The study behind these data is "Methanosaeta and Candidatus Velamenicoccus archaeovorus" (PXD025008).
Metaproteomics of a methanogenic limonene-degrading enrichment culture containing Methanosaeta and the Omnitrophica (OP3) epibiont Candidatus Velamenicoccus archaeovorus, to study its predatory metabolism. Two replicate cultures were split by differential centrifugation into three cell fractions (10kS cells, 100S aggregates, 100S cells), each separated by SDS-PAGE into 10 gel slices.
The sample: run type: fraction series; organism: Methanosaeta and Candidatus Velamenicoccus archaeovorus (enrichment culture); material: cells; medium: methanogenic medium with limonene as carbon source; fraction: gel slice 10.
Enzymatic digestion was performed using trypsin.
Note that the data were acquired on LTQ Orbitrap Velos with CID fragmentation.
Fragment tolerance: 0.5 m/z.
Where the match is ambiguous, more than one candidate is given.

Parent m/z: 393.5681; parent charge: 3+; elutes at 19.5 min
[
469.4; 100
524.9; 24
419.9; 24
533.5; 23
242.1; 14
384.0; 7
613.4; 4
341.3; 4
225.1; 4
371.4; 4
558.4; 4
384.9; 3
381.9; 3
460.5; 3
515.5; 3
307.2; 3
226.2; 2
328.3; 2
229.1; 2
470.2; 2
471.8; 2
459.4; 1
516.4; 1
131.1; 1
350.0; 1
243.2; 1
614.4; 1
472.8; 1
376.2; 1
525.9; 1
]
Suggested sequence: IQVPKPSNAPK
Est. probability: 99%
Mods: none
Chemical formula: C53H91N15O15
Calculated mass: 1177.6819 Da
Precursor error: +0.5 ppm
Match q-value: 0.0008
Annotated peaks: 469.4 [y9^2], 419.9 [y8^2], 533.5 [y10^2], 242.1 [b2], 613.4 [y6], 341.3 [b3], 225.1 [b2-17], 371.4 [y7^2], 307.2 [y6^2], 614.4 [y6+i]